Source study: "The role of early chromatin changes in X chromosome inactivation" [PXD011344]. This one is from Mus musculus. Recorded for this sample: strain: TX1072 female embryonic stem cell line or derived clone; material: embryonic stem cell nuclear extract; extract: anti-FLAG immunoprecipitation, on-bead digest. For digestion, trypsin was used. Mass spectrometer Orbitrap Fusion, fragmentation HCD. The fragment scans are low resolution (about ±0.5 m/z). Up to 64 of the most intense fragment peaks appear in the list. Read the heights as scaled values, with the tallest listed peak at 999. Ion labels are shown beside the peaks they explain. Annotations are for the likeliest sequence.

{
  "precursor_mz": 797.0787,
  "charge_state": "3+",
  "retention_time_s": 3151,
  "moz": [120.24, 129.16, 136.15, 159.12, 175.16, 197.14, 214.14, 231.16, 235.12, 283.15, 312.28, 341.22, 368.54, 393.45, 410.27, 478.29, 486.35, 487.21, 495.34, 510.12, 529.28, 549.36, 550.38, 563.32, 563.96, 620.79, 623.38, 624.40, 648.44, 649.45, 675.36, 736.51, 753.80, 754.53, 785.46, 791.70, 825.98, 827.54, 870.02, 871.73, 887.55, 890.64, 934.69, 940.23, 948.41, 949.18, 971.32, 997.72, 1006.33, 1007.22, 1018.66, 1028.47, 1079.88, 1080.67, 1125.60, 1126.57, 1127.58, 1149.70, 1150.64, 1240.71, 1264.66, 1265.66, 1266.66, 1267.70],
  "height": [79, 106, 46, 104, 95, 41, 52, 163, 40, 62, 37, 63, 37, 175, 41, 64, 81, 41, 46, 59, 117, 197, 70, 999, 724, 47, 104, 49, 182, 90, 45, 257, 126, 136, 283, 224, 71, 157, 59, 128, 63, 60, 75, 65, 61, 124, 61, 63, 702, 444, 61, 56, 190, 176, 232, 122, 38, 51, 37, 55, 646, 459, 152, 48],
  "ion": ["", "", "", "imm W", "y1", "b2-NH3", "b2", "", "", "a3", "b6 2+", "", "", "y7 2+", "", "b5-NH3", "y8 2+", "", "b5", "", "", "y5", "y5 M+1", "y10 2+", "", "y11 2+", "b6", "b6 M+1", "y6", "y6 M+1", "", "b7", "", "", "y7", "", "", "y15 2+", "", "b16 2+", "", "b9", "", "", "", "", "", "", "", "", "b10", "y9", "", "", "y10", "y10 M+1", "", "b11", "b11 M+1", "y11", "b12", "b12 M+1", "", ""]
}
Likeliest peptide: GRPALQLPGQMDPGWHVSSVTR
Match confidence: 99%
Elemental formula: C104H165N33O30S | Precursor mass error: +0.9 ppm | Backbone bonds with an ion: 14 of 21 | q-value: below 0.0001 | Protein: Cyclin-dependent kinase-like 5 (Cdkl5, A0A0G2JGW6) | Observed mass: 2388.214 Da | Order not fixed by the main ion series: G1-R2, P3-L5, P8-G9, S18-T21